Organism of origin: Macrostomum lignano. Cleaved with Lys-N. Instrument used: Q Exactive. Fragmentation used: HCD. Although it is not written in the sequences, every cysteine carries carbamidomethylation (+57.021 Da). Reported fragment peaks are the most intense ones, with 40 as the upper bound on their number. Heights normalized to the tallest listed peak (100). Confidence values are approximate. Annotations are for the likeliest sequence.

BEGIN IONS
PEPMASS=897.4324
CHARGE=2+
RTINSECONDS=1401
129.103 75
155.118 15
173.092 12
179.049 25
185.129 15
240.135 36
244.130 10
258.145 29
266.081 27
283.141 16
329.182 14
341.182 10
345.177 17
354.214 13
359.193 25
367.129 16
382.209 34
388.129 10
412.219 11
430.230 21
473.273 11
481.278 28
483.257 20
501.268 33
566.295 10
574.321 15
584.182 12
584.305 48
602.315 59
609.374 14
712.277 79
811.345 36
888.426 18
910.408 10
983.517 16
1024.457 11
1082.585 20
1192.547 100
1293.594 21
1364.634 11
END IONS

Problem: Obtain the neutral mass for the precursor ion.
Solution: The value is 1792.850 Da, the product of (m/z − 1.00728) and 2.

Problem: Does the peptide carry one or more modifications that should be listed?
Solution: No, none.

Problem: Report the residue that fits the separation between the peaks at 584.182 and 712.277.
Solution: gap=128.095; residue=lysine (K); residue mass=128.095

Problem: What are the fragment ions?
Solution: internal TA at 173.092; y1 at 179.049; b2-H2O at 240.135; internal TAA at 244.130; b2 at 258.145; y2 at 266.081; internal PAN at 283.141; b3-H2O at 341.182; internal TAAT at 345.177; b3 at 359.193; y3 at 367.129; internal PANV at 382.209; b4-H2O at 412.219; b4 at 430.230; a5 at 473.273; internal PANVV at 481.278; b5-H2O at 483.257; b5 at 501.268; a6 at 574.321; y5 at 584.182; b6-H2O at 584.305; b6 at 602.315; internal PANVVK at 609.374; y6 at 712.277; y7 at 811.345; precursor-H2O 2+ at 888.426; y8 at 910.408; b10 at 983.517; y9 at 1024.457; b11 at 1082.585; y11 at 1192.547; y12 at 1293.594; y13 at 1364.634

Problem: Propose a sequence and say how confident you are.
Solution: KETAATPANVVKGCTSC (0.99)

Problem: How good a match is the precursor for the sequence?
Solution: We calculate m/z 897.4297, so the error is +3.1 ppm.

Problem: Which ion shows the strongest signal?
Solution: At m/z 1192.547: y11, corresponding to the last 11 residues (PANVVKGCTSC), charge 1+.

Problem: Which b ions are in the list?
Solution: b2, b3, b4, b5, b6, b10 and b11.